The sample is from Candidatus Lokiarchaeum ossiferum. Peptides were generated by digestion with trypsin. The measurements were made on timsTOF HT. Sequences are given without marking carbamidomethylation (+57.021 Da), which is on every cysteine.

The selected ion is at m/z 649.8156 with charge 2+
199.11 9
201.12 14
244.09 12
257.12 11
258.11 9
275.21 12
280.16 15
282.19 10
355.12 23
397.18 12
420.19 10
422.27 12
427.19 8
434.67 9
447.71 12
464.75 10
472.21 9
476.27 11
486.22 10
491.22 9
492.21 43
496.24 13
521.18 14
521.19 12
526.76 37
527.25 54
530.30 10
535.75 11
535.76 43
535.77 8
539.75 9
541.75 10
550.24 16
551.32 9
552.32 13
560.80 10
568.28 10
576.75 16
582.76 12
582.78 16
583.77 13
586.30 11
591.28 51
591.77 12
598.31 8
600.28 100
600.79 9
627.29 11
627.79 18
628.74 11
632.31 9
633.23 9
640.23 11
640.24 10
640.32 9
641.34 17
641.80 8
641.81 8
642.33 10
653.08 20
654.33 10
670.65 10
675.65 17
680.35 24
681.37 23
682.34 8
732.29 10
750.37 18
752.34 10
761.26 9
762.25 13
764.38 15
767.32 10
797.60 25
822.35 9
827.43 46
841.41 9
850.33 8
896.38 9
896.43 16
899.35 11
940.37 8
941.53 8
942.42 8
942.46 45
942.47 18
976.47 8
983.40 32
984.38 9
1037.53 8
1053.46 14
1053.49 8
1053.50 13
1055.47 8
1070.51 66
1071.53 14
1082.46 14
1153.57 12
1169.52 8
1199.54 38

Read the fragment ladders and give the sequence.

The precursor m/z of 649.8156 at charge 2+ translates to a neutral mass of 1297.617 Da.

In the y series, reading runs from the C-terminus and begins at water plus a proton (19.018):
y2 275.21: +256.19 = a mass that would fit K + K
y3 422.27: +147.06 = F
y4 551.32: +129.05 = E
y5 680.35: +129.03 = E
y6 827.43: +147.08 = F
y7 942.46: +115.03 = D
y8 1070.51: +128.05 = Q
y9 1199.54: +129.03 = E
What remains between the final y ion and the whole peptide (MH+)? 99.08 = V

What the steps support is VEQDFEEF[gap 256.19]; they leave the rest open.

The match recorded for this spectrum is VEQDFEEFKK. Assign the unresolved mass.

KK accounts for the 256.19 gap (calc. 256.190).
The whole peptide comes to 1297.619 Da, against 1297.617 measured.

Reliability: 0.99
Peak assignments: a(2)+ 201.12 | y(2)+ 275.21 | y(3)+ 422.27 | b(4)+ 472.21 | y(8)-H2O++ 526.76 | y(8)-NH3++ 527.25 | y(8)++ 535.76 | y(4)+ 551.32 | y(9)-H2O++ 591.28 | y(9)-NH3++ 591.77 | y(9)++ 600.28 | y(5)+ 680.35 | y(6)+ 827.43 | y(7)+ 942.46 | y(8)-NH3+ 1053.49 | y(8)+ 1070.51 | y(9)+ 1199.54